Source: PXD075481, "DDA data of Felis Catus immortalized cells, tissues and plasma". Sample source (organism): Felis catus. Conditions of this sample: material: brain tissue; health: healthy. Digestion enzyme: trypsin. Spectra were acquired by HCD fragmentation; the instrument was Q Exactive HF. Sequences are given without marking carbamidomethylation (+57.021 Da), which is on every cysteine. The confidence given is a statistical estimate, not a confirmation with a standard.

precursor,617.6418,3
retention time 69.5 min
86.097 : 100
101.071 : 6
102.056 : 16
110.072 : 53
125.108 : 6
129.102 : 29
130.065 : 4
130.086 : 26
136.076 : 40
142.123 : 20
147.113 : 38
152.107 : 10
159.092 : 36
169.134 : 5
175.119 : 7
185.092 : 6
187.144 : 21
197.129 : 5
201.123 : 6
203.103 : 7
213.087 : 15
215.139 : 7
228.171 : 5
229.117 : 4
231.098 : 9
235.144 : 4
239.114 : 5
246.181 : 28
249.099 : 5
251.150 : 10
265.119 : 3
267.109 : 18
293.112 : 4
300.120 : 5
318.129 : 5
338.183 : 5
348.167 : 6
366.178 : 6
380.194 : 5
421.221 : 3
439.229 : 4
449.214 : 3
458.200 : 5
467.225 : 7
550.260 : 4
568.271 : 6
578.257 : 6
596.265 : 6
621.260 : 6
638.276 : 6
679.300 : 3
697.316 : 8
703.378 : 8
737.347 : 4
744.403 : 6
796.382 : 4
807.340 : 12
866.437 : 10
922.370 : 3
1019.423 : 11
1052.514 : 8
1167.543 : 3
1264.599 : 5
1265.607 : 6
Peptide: IHEEEVQELQEQLAR (0.90)
Modified residues: none
Chemical formula: C78H127N23O29
Monoisotopic mass: 1849.9170 Da
Precursor error: -7.3 ppm
Explained intensity: 29%
Bond coverage: 6 of 14
Protein: Glial fibrillary acidic protein (GFAP, A0ABI7WV05)
Protein positions: 203-217
Organism: Felis catus
Order not fixed by the main ion series: I1-H2, Q7-L9, Q10-A14
Fragment assignments: y1 +R at 175.119, y6 at 744.403, b2 +IH at 251.150, b3 +E at 380.194, b5 +EE at 638.276, b6 +V at 737.347, immonium L/I at 86.097, immonium Q at 101.071, immonium E at 102.056, immonium H at 110.072